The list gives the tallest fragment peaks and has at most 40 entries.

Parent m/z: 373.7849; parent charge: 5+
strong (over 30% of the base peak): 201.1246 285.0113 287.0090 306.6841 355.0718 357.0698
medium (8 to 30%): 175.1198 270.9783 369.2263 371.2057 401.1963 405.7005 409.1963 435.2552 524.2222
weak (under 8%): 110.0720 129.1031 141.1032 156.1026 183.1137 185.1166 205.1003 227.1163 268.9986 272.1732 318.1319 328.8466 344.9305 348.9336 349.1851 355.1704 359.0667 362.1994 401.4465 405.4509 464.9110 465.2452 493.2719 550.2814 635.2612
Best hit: DLEDHRDDKESRPPR
Conf.: secure
PTMs: none
Monoisotopic mass: 1863.8824 Da
Share of listed intensity explained: 33%
Backbone bonds with an ion: 9 of 14
Peaks accounted for:
imm H	110.0720
y1+	175.1198
y3++	185.1166
a2+	201.1246
y2+	272.1732
y5++	306.6841
y8+++	328.8466
y6-H2O++	362.1994
y3+	369.2263
y6++	371.2057
internal-DHR	409.1963
y7++	435.2552
y11+++	464.9110
y11+++ M+1	465.2452
internal-DHRD	524.2222
y9++	550.2814

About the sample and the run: The analysed material came from Homo sapiens. Cleavage enzyme: trypsin. Spectra were acquired by HCD fragmentation.